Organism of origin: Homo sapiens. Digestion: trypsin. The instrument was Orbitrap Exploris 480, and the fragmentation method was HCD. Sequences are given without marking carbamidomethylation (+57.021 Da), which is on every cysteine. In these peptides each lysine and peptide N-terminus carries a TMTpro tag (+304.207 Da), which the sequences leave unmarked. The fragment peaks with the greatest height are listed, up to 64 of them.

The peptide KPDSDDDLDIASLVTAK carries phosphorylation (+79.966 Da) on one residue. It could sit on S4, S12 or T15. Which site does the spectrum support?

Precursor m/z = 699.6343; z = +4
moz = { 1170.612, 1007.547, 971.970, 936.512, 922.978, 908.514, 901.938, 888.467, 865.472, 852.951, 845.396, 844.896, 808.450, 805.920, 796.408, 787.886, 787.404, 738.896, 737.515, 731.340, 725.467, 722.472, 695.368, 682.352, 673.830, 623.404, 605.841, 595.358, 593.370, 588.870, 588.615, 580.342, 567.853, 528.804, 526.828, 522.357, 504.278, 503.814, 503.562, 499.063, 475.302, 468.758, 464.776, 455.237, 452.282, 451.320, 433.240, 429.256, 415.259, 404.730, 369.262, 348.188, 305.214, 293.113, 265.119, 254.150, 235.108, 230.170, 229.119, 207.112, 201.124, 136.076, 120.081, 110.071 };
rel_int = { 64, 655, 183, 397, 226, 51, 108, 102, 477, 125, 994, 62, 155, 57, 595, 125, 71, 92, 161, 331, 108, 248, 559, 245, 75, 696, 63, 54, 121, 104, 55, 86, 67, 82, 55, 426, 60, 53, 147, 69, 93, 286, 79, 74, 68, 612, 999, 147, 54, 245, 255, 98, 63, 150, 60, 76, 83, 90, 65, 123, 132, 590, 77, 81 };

Assigned site S4: KPDS[Phospho]DDDLDIASLVTAK. Agreement with b7++ at 731.340, b8++ at 787.886 and b9++ at 845.396 is found for S4 but not for S12. Looking at y3 at 623.404, b7++ at 731.340 and b9++ at 845.396, the match is with S4, not with T15.

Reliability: 90%
Fragment ions: 201.124 -> int SL; 229.119 -> int DL; 305.214 -> cleaved tag; 369.262 -> b1++; 451.320 -> y1; 475.302 -> b3++; 522.357 -> y2; 623.404 -> y3; 673.830 -> b6++; 682.352 -> b7-H3PO4++; 695.368 -> prec-NH3++++; 722.472 -> y4; 731.340 -> b7++; 737.515 -> b1; 738.896 -> b8-H3PO4++; 787.886 -> b8++; 796.408 -> b9-H3PO4++; 845.396 -> b9++; 852.951 -> b10-H3PO4++; 888.467 -> b11-H3PO4++; 901.938 -> b10++; 971.970 -> b12-H2O++